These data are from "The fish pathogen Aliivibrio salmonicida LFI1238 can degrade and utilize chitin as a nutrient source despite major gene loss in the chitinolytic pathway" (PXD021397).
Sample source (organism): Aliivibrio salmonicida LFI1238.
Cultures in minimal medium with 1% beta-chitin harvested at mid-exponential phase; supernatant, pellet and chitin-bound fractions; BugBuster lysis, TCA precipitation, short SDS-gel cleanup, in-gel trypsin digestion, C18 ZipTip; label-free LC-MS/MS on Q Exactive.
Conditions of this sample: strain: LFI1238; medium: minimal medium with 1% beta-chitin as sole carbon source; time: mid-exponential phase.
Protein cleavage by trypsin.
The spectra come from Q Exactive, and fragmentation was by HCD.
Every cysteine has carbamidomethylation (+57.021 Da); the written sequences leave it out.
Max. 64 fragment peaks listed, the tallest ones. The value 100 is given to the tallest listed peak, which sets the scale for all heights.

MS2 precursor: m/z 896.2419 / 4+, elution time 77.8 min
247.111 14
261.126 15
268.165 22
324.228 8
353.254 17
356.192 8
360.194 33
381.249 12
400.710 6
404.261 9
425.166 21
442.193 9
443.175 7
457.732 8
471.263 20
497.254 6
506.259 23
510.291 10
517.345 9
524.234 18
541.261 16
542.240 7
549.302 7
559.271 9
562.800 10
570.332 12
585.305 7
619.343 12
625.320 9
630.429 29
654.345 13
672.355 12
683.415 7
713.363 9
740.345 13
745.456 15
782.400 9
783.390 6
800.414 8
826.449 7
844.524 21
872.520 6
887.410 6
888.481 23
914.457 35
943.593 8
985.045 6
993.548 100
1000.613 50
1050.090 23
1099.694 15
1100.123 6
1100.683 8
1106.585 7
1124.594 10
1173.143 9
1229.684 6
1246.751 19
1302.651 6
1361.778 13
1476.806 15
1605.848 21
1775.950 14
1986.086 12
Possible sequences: {"QTETVLGANPLIM[Oxidation]VLPIGIEDDFVGVVDLLTRK": "confident, 99%"}
Formula: C161H269N39O50S; Calculated mass: 3580.9426 Da; Matched intensity: 77%; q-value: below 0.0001; Protein: Elongation factor G (fusA, B6ENH1); Species: Aliivibrio salmonicida; Precursor neutral mass: 3580.938 Da; Stretches of unproven order: Q1-V5, G7-A8, P10-L11, M13-V14, P16-I17, G18-I19, F23-V24, T31-K33
Identified fragments:
- y3, 404.26
- y4, 517.35
- y5, 630.43
- y6, 745.46
- y7, 844.52
- y8, 943.59
- y9, 1000.61
- y11, 1246.75
- y12, 1361.78
- y13, 1476.81
- y14, 1605.85
- y16, 1775.95
- y16²⁺, 888.48
- y18, 1986.09
- y18²⁺, 993.55
- y19²⁺, 1050.09
- y21²⁺, 1173.14
- y22²⁺, 1229.68
- b5, 559.27
- b6, 672.36
- b8, 800.41
- b9, 914.46
- b11, 1124.59
- b4-H2O, 442.19
- b4-NH3, 443.18
- b5-H2O, 541.26
- b5-NH3, 542.24
- b6-H2O, 654.35
- b8-H2O, 782.40
- b8-NH3, 783.39
- b11-H2O, 1106.59
- int(M[Oxidation]V), 247.11
- int(IM[Oxidation]), 261.13
- int(PIG), 268.17
- int(PLI), 324.23
- int(LGAN), 356.19
- int(IM[Oxidation]V), 360.19
- int(LPIG), 381.25
- int(PLIM[Oxidation]), 471.26
- int(PIGIE), 510.29
- int(PLIM[Oxidation]V), 570.33
- int(PIGIED), 625.32
- int(PLIM[Oxidation]VL), 683.42